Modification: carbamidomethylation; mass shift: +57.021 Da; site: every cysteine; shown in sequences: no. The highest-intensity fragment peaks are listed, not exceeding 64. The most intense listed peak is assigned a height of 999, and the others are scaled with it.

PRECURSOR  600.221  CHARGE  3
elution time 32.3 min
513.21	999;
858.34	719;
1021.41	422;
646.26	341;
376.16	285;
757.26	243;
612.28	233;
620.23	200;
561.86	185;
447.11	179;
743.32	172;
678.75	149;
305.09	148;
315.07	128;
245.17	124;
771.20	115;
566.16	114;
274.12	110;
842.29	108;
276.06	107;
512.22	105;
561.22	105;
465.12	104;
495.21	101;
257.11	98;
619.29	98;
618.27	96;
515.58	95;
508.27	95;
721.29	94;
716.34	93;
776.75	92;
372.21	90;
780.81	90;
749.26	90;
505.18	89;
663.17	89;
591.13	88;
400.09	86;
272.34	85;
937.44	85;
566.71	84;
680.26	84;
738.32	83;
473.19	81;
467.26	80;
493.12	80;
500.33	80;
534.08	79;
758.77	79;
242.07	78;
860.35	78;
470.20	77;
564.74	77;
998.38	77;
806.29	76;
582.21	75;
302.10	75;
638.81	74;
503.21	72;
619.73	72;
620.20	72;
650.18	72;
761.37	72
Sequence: VWCDGCYDMVHYGH [near certain, 99%]
Modifications: only the fixed ones
Elemental formula: C78H103N21O23S3
Matched intensity: 37%
Backbone bonds with an ion: 7 of 13
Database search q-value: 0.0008
Precursor neutral mass: 1797.641 Da
Annotated peaks: y4++ (257.11) | y3+ (376.16) | y4+ (513.21) | y9-H2O++ (582.21) | y5+ (612.28) | y6+ (743.32) | y12++ (757.26) | y7+ (858.34) | y8+ (1021.41)

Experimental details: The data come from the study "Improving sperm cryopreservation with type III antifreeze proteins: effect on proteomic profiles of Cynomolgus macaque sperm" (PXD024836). Sample conditions: organism: Macaca fascicularis; material: sperm. Proteolysis was carried out with trypsin. Tandem mass spectra were obtained on timsTOF Pro.